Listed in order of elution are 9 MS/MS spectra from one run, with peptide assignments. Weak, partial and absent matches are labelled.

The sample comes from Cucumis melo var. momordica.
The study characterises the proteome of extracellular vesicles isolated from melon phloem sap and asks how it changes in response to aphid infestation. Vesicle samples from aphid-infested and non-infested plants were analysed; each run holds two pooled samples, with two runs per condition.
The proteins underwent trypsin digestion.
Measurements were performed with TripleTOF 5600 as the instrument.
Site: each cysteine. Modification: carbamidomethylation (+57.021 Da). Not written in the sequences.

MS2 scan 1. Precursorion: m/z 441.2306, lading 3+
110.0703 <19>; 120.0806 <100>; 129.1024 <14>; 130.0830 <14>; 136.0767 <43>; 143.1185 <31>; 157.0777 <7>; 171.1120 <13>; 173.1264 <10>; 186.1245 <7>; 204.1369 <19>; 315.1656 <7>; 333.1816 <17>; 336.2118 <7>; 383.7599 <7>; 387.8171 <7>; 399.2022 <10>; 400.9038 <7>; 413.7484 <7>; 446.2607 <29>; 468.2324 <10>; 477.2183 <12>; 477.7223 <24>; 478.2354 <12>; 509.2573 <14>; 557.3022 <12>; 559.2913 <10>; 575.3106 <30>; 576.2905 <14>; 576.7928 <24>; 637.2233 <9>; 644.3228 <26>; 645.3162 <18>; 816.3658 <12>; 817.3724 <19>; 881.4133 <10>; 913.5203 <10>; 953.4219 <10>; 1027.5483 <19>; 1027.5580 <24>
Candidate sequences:
  AVVVHGDPDDLGK (0.90)
Fragment assignments: 143.1185 (a2), 644.3228 (y6), 204.1369 (y2), 110.0703 (Imm-H), 129.1024 (y1-18), 576.2905 (y11(2+)), 171.1120 (b2), 477.2183 (y9(2+)), 816.3658 (y8), 953.4219 (y9), 186.1245 (y2-18)

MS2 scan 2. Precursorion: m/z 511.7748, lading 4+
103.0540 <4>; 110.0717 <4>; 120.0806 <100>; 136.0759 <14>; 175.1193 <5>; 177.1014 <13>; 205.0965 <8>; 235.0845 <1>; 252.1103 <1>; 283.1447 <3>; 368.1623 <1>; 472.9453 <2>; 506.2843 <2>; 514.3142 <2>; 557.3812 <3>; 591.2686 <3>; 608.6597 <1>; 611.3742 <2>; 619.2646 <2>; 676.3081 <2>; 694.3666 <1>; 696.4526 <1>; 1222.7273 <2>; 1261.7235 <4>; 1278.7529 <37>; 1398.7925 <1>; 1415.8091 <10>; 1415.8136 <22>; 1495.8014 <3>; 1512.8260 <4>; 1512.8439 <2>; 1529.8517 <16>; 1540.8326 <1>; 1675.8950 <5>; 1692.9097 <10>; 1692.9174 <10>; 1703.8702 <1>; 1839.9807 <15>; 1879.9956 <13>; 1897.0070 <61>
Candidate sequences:
  FGFYNHGGHWKRGLIVR (0.99)
Fragment assignments: 120.0806 (Imm-F), 1897.0070 (y16), 1278.7529 (y11), 1415.8136 (y12), 1529.8517 (y13), 1839.9807 (y15), 136.0759 (Imm-Y), 1879.9956 (y16-17), 177.1014 (a2), 1692.9174 (y14), 205.0965 (b2), 1675.8950 (y14-17), 175.1193 (y1), 1512.8260 (y13-17), 110.0717 (Imm-H), 1261.7235 (y11-17), 557.3812 (y5), 611.3742 (y10(2+)), 1398.7925 (y12-17), 252.1103 (int NH), 368.1623 (int GFY), 696.4526 (y6-17)

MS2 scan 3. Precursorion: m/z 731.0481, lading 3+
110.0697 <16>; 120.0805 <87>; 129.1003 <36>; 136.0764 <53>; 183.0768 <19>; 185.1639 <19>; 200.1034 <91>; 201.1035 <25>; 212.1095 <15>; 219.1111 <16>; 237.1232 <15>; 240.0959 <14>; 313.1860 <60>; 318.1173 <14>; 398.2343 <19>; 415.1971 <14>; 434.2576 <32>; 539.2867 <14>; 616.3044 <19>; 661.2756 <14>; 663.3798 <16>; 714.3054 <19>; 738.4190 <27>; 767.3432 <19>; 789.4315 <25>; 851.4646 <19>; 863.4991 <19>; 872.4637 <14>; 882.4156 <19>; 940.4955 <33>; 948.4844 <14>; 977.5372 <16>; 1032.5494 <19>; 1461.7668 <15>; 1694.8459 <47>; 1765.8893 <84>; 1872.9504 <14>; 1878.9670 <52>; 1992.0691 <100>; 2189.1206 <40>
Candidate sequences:
  AQLIATFNHYKDANGISISK (0.90)
Fragment assignments: 1992.0691 (y18), 200.1034 (b2), 120.0805 (Imm-F), 1765.8893 (y16), 313.1860 (b3), 136.0764 (Imm-Y), 1878.9670 (y17), 1694.8459 (y15), 129.1003 (y1-18), 434.2576 (y4), 789.4315 (y8), 183.0768 (b2-17), 1032.5494 (y10), 110.0697 (Imm-H)

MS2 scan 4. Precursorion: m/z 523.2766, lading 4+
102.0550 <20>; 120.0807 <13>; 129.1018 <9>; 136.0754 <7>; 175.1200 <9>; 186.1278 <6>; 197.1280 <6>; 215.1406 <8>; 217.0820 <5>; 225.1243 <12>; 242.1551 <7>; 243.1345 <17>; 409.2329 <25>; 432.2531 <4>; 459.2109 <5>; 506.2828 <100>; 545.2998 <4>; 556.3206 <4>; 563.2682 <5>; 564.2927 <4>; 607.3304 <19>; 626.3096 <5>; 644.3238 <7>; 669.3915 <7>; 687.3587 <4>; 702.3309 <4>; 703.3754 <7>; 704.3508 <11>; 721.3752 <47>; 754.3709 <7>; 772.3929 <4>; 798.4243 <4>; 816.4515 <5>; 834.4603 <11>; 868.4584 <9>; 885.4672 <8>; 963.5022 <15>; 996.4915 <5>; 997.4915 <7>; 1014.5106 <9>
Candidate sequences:
  [Acetyl]-SLQGKLESEIEINTPPHR (0.99)
Fragment assignments: 506.2828 (y4), 721.3752 (y6), 409.2329 (y3), 102.0550 (a1), 607.3304 (y5), 243.1345 (b2), 963.5022 (y8), 225.1243 (b2-18), 834.4603 (y7), 704.3508 (y6-17), 175.1200 (y1), 1014.5106 (b9), 885.4672 (b8), 215.1406 (a2), 997.4915 (b9-17), 669.3915 (b6), 217.0820 (int ES), 459.2109 (int LESE), 816.4515 (y7-18), 996.4915 (b9-18)

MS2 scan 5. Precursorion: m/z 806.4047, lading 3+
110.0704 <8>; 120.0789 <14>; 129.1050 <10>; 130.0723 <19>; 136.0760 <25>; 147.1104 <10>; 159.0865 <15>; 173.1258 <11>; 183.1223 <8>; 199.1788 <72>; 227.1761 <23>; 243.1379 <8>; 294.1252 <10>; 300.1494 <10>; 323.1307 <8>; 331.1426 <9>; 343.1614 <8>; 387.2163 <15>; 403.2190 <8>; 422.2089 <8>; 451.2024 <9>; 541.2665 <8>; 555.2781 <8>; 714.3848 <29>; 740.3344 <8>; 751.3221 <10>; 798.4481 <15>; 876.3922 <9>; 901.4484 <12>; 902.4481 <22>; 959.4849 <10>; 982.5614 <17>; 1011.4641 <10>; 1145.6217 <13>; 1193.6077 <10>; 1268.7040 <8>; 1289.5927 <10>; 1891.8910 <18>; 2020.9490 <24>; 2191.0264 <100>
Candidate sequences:
  LIGLEGDLFEHYKTFNETYK (0.60)
Fragment assignments: 2191.0264 (y18), 199.1788 (a2), 136.0760 (Imm-Y), 2020.9490 (y16), 227.1761 (b2), 1891.8910 (y15), 120.0789 (Imm-F), 147.1104 (y1), 110.0704 (Imm-H)

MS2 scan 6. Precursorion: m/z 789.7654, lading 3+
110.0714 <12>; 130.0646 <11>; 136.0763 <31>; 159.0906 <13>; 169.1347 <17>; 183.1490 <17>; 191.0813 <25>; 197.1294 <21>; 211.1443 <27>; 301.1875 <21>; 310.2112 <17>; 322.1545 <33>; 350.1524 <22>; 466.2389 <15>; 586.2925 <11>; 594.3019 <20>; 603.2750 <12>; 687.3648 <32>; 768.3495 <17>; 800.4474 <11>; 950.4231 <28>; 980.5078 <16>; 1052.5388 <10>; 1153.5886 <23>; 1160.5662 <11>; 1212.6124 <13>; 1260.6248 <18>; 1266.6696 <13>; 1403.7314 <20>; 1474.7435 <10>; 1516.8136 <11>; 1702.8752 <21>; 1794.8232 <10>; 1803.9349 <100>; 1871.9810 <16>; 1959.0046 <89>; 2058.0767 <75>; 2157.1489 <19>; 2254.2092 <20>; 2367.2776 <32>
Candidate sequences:
  LPVVSGLNIYVPRDENFGHLK (0.90)
Fragment assignments: 1959.0046 (y17), 2058.0767 (y18), 2367.2776 (precursor), 136.0763 (Imm-Y), 211.1443 (b2), 2254.2092 (y20), 2157.1489 (y19), 310.2112 (b3), 183.1490 (a2), 1871.9810 (y16), 1212.6124 (y10), 110.0714 (Imm-H), 1474.7435 (y12)

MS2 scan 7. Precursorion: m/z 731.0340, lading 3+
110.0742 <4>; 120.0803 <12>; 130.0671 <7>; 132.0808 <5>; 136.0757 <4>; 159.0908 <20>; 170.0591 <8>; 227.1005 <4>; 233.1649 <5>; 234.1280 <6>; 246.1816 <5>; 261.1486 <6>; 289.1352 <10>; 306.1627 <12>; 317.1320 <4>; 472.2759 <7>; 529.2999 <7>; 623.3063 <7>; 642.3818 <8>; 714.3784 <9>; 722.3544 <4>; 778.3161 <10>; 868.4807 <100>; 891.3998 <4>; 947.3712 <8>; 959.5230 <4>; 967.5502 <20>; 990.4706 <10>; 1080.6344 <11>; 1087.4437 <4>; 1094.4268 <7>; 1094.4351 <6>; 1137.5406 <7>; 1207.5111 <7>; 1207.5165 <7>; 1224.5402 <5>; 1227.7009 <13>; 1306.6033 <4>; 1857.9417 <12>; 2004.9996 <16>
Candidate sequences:
  WFDTNYHFIVPELGPEVK (0.99)
Fragment assignments: 868.4807 (y8), 967.5502 (y9), 159.0908 (Imm-W), 2004.9996 (y17), 1227.7009 (y11), 120.0803 (Imm-F), 1857.9417 (y16), 306.1627 (a2), 1080.6344 (y10), 947.3712 (b7-17), 642.3818 (y6), 1207.5165 (b9-17), 472.2759 (y4), 623.3063 (int PELGPE), 529.2999 (y5), 1094.4351 (b8-17), 1224.5402 (b9), 246.1816 (y2), 110.0742 (Imm-H), 136.0757 (Imm-Y), 1306.6033 (b10-17)

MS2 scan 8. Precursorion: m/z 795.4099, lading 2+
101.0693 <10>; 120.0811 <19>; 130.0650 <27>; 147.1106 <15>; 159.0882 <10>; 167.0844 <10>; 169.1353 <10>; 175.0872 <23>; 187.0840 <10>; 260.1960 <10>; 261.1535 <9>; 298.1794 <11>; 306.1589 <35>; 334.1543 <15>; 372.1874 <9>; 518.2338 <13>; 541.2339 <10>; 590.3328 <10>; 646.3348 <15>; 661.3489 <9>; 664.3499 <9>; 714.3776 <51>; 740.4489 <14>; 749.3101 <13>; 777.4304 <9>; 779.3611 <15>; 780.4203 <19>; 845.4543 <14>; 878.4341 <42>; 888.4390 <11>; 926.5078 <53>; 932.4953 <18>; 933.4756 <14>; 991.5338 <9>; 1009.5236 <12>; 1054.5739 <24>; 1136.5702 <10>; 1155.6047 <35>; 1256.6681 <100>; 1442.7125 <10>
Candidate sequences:
  FWTTQWGYFIIK (0.99)
Fragment assignments: 1256.6681 (y10), 926.5078 (y7), 1155.6047 (y9), 306.1589 (a2), 1054.5739 (y8), 120.0811 (Imm-F), 147.1106 (y1), 334.1543 (b2), 740.4489 (y6), 518.2338 (b4-18), 101.0693 (Imm-Q), 260.1960 (y2)

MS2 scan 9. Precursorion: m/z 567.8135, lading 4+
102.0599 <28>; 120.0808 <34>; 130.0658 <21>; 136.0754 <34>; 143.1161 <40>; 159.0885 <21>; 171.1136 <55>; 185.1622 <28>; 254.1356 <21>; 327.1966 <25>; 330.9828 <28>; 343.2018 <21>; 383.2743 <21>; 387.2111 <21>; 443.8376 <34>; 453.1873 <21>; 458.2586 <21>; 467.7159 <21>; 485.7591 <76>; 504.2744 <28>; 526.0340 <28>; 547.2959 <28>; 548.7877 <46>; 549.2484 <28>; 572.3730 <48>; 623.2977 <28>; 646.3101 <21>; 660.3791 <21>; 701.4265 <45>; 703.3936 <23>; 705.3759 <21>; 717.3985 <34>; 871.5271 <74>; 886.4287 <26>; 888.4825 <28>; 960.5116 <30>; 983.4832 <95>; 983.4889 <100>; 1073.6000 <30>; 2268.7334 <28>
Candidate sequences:
  ASVLSQFLNLVLPTGSEVHTR (0.90)
Fragment assignments: 983.4889 (y9), 548.7877 (y10(2+)), 120.0808 (Imm-F), 960.5116 (b9), 1073.6000 (b10), 886.4287 (y8), 458.2586 (b5)